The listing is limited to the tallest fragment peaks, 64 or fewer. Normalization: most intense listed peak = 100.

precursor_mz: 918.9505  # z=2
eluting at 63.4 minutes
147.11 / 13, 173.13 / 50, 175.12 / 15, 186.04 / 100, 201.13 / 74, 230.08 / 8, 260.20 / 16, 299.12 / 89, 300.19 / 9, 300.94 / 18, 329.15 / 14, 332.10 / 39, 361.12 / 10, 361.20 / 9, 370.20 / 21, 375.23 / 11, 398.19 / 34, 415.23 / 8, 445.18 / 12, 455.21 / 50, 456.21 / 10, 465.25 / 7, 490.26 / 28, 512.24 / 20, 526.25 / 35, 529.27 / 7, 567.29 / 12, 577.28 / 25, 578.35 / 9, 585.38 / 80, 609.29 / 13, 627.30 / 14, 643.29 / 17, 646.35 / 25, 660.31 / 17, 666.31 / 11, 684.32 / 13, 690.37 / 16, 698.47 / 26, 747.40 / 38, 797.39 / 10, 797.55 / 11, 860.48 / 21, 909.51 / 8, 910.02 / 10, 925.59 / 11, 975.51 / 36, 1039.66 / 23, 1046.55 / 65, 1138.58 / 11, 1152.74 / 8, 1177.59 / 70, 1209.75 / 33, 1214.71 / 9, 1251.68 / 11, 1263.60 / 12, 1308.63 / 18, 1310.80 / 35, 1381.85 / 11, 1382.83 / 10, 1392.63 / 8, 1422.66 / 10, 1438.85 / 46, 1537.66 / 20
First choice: SLVDNMMADITGVDDIK, near certain
Modifications: none | Precursor mass error: +11.9 ppm | Cleavages seen: 14 of 16 | Observed mass: 1835.886 Da | Order not fixed by the main ion series: S1-L2, G12-V13
Peak annotations: 147.11 [y1]; 173.13 [a2]; 201.13 [b2]; 260.20 [y2]; 300.19 [b3]; 329.15 [internal VDN]; 361.12 [internal DNM]; 375.23 [y3]; 415.23 [b4]; 490.26 [y4]; 512.24 [b5-NH3]; 529.27 [b5]; 643.29 [b6-NH3]; 646.35 [y6]; 660.31 [b6]; 747.40 [y7]; 860.48 [y8]; 975.51 [y9]; 1046.55 [y10]; 1177.59 [y11]; 1308.63 [y12]

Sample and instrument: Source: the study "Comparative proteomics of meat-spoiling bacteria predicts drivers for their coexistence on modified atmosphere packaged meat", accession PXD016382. Sample details: material: bacterial cells; medium: meat simulation medium; time: exponential growth phase. The enzyme used for digestion was trypsin. The instrument was Q Exactive HF-X, and the fragmentation method was HCD.